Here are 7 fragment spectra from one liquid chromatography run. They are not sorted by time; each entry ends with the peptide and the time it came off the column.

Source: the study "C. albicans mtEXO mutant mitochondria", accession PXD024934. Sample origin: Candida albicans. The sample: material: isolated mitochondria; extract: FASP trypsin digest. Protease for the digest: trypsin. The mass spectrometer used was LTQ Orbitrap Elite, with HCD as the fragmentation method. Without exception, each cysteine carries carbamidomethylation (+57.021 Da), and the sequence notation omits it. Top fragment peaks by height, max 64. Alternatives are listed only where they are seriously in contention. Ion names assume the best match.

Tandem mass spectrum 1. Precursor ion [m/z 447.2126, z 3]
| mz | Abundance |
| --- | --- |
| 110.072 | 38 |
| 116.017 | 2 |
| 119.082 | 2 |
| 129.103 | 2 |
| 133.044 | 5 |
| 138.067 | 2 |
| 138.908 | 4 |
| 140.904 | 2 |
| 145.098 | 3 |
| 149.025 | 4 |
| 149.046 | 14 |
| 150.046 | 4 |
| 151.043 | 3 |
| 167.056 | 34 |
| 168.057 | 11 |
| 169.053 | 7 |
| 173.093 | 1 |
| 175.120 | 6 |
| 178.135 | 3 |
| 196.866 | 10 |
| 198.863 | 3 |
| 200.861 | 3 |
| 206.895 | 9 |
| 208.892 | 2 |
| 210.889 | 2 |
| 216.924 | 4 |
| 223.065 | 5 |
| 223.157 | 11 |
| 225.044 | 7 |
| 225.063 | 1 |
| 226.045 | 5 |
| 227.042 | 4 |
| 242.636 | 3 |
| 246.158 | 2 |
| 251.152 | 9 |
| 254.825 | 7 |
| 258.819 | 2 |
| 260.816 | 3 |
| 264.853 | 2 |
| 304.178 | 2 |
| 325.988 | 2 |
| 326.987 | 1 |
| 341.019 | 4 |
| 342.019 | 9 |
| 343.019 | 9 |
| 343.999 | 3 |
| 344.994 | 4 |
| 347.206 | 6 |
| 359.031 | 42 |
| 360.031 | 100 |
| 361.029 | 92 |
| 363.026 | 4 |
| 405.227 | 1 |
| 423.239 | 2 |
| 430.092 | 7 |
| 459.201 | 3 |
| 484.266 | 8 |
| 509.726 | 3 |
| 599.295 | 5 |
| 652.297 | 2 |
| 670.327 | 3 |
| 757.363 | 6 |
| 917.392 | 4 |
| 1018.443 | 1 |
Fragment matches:
110.07  imm(H)
223.16  a2
251.15  b2
484.27  y4
757.36  y7
347.21  y3
175.12  y1
133.04  imm(C(cam))
599.30  y5
917.39  y8
670.33  y6
459.20  y8^2+
242.64  y4^2+
509.73  y9^2+
246.16  y2
423.24  b4
304.18  b3-H2O
652.30  b6-H2O
1018.44  y9
405.23  b4-H2O
Candidate sequences:
1) HLATCSADHTAR: 0.99
Elution time: 17.6 minutes

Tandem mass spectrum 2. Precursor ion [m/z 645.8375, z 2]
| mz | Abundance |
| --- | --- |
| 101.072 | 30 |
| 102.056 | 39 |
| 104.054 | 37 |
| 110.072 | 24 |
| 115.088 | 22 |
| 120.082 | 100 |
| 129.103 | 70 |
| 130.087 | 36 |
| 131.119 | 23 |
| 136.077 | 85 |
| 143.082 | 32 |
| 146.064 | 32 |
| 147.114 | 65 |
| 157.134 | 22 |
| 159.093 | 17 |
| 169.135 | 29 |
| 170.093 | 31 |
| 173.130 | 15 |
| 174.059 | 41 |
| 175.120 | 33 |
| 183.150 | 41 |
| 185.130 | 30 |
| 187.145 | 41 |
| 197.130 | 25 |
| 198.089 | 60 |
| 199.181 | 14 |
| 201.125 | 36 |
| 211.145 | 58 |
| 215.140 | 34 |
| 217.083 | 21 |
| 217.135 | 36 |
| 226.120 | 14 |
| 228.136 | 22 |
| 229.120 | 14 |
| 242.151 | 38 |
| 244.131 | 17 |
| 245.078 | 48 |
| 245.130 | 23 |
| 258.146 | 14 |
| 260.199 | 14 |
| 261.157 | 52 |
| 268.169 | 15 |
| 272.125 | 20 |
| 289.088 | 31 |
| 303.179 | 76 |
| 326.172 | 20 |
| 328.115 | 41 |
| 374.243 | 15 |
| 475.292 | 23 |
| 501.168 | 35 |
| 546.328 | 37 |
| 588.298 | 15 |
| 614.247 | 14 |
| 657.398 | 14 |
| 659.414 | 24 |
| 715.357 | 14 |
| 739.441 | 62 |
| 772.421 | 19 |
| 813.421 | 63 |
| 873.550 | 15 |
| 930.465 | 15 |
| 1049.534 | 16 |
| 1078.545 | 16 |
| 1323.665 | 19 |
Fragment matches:
129.10  y1-H2O
147.11  y1
261.16  y2
174.06  b1
102.06  imm(E)
546.33  y5
104.05  imm(M)
130.09  y1-NH3
501.17  b4-H2O
146.06  a1
289.09  b2
659.41  y6
475.29  y4
244.13  y2-NH3
873.55  y8
374.24  y3
614.25  b5-H2O
Candidate sequences:
1) (+42.01)-MDETLIATINK: 0.99
Elution time: 125.7 minutes

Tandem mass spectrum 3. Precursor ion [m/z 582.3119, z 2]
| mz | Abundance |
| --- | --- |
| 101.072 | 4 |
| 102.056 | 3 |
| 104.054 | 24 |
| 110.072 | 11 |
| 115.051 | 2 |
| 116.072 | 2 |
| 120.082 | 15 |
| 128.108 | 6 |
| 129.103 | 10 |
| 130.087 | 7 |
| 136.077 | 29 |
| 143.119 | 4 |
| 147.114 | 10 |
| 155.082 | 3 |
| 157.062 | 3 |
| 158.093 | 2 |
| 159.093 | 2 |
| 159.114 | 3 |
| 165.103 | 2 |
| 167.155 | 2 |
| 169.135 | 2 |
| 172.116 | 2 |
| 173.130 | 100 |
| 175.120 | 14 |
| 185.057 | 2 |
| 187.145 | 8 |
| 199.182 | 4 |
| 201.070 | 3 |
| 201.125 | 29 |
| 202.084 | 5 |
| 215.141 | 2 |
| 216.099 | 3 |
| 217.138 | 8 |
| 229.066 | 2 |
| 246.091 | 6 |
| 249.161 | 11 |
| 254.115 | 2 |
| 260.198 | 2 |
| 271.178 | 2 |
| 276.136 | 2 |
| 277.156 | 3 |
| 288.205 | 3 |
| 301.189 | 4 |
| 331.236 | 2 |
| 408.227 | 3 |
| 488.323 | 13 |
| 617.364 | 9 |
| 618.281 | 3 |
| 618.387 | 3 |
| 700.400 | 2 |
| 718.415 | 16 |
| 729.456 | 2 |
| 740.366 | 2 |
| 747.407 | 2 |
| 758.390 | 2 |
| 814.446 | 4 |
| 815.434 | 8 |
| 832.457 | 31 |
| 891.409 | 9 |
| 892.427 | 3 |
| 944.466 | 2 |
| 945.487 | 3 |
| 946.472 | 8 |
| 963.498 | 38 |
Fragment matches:
173.13  a2
963.50  y8
832.46  y7
201.13  b2
104.05  imm(M)
718.42  y6
175.12  y1
488.32  y4
617.36  y5
815.43  y7-NH3
946.47  y8-NH3
246.09  MN internal
814.45  y7-H2O
216.10  NT internal
288.21  y2
102.06  imm(E)
945.49  y8-H2O
158.09  y1-NH3
271.18  y2-NH3
700.40  y6-H2O
Candidate sequences:
1) SIMNTESLLR: 0.99
Elution time: 81.4 minutes

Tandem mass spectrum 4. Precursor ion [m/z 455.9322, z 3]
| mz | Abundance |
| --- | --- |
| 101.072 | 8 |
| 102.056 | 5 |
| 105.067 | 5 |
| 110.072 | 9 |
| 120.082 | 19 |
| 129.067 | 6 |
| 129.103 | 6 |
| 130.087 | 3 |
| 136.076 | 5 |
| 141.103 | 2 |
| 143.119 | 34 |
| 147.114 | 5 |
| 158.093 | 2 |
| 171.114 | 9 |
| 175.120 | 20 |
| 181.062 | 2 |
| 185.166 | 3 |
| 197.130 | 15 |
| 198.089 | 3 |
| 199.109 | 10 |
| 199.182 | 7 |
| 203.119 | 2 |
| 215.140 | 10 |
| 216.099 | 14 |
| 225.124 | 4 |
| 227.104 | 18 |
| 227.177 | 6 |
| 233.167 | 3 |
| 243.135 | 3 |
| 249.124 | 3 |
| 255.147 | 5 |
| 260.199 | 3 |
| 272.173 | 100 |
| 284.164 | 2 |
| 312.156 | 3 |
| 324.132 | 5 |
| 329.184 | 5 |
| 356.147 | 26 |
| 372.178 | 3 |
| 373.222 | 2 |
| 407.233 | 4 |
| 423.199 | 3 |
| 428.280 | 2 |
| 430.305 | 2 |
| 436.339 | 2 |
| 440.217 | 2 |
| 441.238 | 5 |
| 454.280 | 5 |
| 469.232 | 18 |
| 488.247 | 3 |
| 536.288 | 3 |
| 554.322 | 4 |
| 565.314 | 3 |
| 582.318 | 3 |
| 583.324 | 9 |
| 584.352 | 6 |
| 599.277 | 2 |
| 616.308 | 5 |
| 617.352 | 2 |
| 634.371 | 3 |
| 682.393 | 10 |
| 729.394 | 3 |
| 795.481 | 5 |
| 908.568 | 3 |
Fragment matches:
215.14  a2
682.39  y6
583.32  y5
110.07  imm(H)
101.07  imm(Q)
129.10  y1-H2O
454.28  y4
147.11  y1
102.06  a1
795.48  y7
225.12  b2-H2O
243.14  b2
130.09  y1-NH3
312.16  b3-H2O
260.20  y2
908.57  y8
565.31  y5-H2O
440.22  b4-H2O
Candidate sequences:
1) EISQLLVEGHLK: 0.99
Elution time: 76.1 minutes

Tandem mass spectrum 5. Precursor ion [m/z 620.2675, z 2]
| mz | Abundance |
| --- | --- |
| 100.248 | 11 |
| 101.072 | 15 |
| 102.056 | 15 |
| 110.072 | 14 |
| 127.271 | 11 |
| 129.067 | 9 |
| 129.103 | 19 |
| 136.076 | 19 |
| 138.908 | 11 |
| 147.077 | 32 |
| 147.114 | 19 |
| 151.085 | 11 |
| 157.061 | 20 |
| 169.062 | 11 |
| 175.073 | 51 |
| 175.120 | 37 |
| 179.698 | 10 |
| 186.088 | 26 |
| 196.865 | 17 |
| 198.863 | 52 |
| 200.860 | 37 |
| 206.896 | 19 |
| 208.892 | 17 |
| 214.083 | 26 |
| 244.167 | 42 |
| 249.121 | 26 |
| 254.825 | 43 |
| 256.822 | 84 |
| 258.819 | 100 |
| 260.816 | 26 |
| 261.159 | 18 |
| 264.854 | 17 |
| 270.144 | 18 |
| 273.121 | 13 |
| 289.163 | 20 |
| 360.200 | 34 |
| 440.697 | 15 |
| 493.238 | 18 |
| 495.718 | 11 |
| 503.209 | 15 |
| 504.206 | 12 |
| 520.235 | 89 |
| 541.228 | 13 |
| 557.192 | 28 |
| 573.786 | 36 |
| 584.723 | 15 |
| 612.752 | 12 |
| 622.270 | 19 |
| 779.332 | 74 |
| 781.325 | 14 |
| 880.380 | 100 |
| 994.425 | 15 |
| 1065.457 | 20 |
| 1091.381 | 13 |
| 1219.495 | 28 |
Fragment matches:
880.38  y7
520.24  y4
779.33  y6
175.07  b2
175.12  y1
360.20  y3
147.08  a2
214.08  b3-H2O
157.06  b2-H2O
289.16  y2
1065.46  y9
503.21  y4-NH3
101.07  imm(Q)
440.70  y7^2+
273.12  SGQ internal
495.72  y8-H2O^2+
Candidate sequences:
1) SSGQTCVCANR: 0.99
Elution time: 20.2 minutes

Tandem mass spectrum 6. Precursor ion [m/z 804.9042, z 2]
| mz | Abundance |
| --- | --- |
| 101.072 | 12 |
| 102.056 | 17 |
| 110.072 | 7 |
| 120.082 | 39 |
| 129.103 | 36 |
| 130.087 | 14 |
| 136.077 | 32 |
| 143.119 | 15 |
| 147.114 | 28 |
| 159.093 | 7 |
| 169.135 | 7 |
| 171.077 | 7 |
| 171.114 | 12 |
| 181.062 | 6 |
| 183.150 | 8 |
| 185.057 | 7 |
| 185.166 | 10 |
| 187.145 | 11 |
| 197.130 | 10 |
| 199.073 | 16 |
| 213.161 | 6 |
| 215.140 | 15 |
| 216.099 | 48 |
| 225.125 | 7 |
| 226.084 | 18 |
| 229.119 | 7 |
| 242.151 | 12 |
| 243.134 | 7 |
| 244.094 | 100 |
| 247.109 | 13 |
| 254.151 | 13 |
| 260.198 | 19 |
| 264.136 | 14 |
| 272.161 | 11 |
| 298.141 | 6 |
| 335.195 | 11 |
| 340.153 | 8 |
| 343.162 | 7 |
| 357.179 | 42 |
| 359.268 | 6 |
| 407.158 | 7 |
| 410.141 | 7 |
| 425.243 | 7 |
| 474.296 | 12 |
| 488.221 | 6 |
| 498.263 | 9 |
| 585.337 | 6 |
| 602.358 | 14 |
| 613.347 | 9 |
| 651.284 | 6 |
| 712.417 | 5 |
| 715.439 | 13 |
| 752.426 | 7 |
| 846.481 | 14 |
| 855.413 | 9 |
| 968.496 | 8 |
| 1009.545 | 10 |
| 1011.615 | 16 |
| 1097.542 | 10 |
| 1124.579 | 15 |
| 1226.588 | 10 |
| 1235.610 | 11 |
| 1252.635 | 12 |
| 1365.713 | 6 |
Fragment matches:
244.09  b2
216.10  a2
357.18  b3
129.10  y1-H2O
136.08  imm(Y)
147.11  y1
260.20  y2
226.08  b2-H2O
102.06  imm(E)
215.14  EI-CO internal
1124.58  y9
602.36  y5
130.09  y1-NH3
846.48  y7
715.44  y6
474.30  y4
1252.64  y10
242.15  IQ internal
101.07  imm(Q)
1235.61  y10-NH3
1009.55  y8
185.17  VL-CO internal
340.15  b3-NH3
243.13  EI internal
407.16  QDY internal
225.13  EI-H2O internal
410.14  DYM internal
343.16  QDV internal
213.16  VL internal
488.22  MIQD internal
1365.71  y11
359.27  y3
Candidate sequences:
1) NEIQDYMIQDVLK: 0.99
Elution time: 124.1 minutes

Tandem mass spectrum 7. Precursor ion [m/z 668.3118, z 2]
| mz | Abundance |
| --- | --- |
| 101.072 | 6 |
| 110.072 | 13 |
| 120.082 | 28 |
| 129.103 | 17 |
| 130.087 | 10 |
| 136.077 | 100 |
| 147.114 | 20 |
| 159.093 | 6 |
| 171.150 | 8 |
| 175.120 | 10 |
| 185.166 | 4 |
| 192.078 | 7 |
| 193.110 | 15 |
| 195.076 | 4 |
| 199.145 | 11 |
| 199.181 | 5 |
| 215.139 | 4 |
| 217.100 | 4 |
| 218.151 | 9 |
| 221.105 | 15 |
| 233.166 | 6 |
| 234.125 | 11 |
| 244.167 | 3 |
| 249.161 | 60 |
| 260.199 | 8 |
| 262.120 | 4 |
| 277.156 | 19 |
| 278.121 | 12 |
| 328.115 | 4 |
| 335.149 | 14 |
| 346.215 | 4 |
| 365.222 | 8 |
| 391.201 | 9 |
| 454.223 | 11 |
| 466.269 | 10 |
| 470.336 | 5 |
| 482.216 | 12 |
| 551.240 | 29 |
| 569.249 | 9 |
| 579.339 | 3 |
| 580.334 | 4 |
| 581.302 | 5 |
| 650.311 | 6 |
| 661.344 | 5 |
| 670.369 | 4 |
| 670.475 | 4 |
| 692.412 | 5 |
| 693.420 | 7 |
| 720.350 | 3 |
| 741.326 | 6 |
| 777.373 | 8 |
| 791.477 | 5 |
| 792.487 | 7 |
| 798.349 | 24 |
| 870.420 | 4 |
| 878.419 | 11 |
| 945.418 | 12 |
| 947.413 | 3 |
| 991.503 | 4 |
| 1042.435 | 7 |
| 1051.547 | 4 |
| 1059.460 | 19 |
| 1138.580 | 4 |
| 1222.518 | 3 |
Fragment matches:
136.08  imm(Y)
249.16  a2
120.08  imm(F)
798.35  y7
147.11  y1
277.16  b2
1059.46  y9
129.10  y1-H2O
945.42  y8
234.13  NF-CO internal
130.09  y1-NH3
466.27  y4
391.20  b3
218.15  y2
365.22  y3
1042.44  y9-NH3
741.33  y6
581.30  y5
262.12  NF internal
1222.52  y10
Candidate sequences:
1) LYNFGCDTFAK: 0.99
Elution time: 83.7 minutes